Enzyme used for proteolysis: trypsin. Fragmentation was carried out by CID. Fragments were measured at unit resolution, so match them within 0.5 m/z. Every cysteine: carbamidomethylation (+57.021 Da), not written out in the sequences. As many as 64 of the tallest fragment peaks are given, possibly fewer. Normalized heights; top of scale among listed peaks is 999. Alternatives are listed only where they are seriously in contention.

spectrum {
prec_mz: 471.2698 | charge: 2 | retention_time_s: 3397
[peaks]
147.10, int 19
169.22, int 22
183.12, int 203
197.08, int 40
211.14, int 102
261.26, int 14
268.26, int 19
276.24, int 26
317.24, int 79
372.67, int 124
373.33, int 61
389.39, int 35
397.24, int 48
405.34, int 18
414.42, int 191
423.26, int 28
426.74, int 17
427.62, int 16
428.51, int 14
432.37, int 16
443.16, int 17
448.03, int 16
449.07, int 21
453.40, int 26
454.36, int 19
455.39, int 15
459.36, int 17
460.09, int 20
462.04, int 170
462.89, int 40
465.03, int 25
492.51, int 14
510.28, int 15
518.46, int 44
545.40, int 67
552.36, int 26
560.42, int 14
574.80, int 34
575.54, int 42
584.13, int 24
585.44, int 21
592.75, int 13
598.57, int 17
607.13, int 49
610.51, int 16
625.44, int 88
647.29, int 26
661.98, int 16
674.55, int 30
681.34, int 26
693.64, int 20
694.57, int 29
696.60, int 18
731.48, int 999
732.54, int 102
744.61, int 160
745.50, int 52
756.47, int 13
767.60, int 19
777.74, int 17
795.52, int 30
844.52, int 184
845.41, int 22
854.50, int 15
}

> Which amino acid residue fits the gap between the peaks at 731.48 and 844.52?
A gap of 113.04 fits leucine or isoleucine (L/I), residue mass 113.08.

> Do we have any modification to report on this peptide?
Negative.

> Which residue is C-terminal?
K = lysine.

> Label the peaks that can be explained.
317.24 (y3 +AVK); 545.40 (y5 +LD); 674.55 (y6 +E); 731.48 (y7 +G); 844.52 (y8 +L); 211.14 (b2 +PL); 397.24 (b4 +GE); 625.44 (b6 +LD); 795.52 (b8 +AV); 183.12 (a2); 462.04 (p-H2O 2+); 732.54 (y7 isotope); 845.41 (y8 isotope)

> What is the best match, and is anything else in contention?
1. PLGELDAVK	high

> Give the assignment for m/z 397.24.
At m/z 397.24: b4, corresponding to the first 4 residues (PLGE), charge 1+.

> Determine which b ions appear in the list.
b2, b4, b6 and b8.

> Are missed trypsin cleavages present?
It has none.

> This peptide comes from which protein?
Iron-sulfur cluster carrier protein (salA, P50863), residues 22 to 30.